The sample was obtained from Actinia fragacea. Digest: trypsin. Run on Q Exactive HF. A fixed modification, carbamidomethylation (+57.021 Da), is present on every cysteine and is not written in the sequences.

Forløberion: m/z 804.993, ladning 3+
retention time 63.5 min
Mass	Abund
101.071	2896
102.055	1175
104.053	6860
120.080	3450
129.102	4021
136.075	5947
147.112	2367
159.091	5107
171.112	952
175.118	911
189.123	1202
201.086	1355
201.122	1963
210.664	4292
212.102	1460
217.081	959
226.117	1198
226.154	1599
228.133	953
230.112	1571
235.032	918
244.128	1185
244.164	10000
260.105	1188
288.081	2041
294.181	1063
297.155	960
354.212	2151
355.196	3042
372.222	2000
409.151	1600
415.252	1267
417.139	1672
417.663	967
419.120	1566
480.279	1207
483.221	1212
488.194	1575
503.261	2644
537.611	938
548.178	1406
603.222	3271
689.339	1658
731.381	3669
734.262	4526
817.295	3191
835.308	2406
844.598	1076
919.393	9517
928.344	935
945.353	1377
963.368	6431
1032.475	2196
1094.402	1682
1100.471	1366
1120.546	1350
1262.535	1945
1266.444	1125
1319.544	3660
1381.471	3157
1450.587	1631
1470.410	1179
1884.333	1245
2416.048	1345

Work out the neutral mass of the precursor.
By the relation M = (m/z − 1.00728) × 3, M is 2411.957 Da.

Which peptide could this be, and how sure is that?
KDEDDMTQMGDDIDDWMQPK - near certain

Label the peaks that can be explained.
[(244.164, "y2"), (919.393, "y7"), (104.053, "Imm-M"), (963.368, "b8"), (159.091, "Imm-W"), (734.262, "b6"), (129.102, "y1-H2O"), (1319.544, "y11"), (603.222, "b5"), (817.295, "b7-H2O"), (1381.471, "b12"), (355.196, "y3-NH3"), (101.071, "Imm-Q"), (503.261, "y4"), (835.308, "b7"), (147.112, "y1"), (1032.475, "y8"), (354.212, "y3-H2O"), (288.081, "internal GDD"), (372.222, "y3"), (1262.535, "y10"), (1094.402, "b9"), (417.139, "internal DDW"), (689.339, "y5"), (1450.587, "y12"), (409.151, "b7-H2O^2"), (226.154, "y2-H2O"), (488.194, "b4"), (230.112, "internal TQ"), (419.120, "internal MGDD"), (212.102, "internal TQ-H2O"), (548.178, "internal DDWM"), (945.353, "b8-H2O"), (226.117, "b2-H2O"), (260.105, "internal QM"), (244.128, "b2"), (102.055, "Imm-E"), (1266.444, "b11")]